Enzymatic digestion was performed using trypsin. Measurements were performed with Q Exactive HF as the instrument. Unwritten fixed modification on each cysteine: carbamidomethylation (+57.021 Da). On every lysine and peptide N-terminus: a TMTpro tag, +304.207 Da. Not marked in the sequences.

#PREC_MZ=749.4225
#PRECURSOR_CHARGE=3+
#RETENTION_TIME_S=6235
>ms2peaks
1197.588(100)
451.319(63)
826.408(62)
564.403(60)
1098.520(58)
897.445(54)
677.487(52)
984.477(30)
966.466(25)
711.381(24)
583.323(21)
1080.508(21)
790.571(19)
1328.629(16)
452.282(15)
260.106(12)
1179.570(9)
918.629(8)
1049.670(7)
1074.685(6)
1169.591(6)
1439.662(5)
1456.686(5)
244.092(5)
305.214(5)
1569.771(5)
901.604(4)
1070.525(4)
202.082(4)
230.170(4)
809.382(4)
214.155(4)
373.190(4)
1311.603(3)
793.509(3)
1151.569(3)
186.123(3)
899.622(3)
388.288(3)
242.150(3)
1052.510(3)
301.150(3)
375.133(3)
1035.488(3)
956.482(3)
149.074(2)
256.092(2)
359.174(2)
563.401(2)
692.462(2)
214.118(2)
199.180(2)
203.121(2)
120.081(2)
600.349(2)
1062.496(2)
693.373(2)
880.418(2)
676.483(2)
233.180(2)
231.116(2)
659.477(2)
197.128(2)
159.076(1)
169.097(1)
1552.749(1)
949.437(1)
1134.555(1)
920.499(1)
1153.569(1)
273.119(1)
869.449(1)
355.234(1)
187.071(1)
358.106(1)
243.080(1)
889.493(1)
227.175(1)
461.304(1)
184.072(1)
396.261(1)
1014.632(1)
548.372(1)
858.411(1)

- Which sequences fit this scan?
  FMQDASNVMQILLK [99%]

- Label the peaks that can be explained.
  - 120.081: imm(F)
- 159.076: internal AS
- 184.072: internal SN-H2O
- 186.123: internal NV-CO
- 187.071: internal DA
- 199.180: internal IL-CO
- 202.082: internal SN
- 203.121: internal VM-CO
- 214.118: internal NV
- 214.155: internal QI-CO
- 227.175: internal IL
- 231.116: internal VM
- 242.150: internal QI
- 244.092: internal QD
- 260.106: internal MQ
- 273.119: internal ASN
- 301.150: internal SNV
- 305.214: intact tag
- 355.234: internal QIL
- 359.174: internal VMQ
- 373.190: internal MQI
- 375.133: internal MQD
- 451.319: y1+
- 452.282: b1+
- 564.403: y2+
- 583.323: b2+
- 659.477: y3-H2O+
- 677.487: y3+
- 693.373: b3-H2O+
- 711.381: b3+
- 790.571: y4+
- 809.382: b4-NH3+
- 826.408: b4+
- 869.449: a5+
- 880.418: b5-NH3+
- 897.445: b5+
- 901.604: y5-NH3+
- 918.629: y5+
- 956.482: a6+
- 966.466: b6-H2O+
- 984.477: b6+
- 1049.670: y6+
- 1070.525: a7+
- 1080.508: b7-H2O+
- 1098.520: b7+
- 1169.591: a8+
- 1179.570: b8-H2O+
- 1197.588: b8+
- 1311.603: b9-NH3+
- 1328.629: b9+
- 1439.662: b10-NH3+
- 1456.686: b10+
- 1552.749: b11-NH3+
- 1569.771: b11+

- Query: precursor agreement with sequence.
  Theory gives m/z 749.4226; the error is then -0.1 ppm.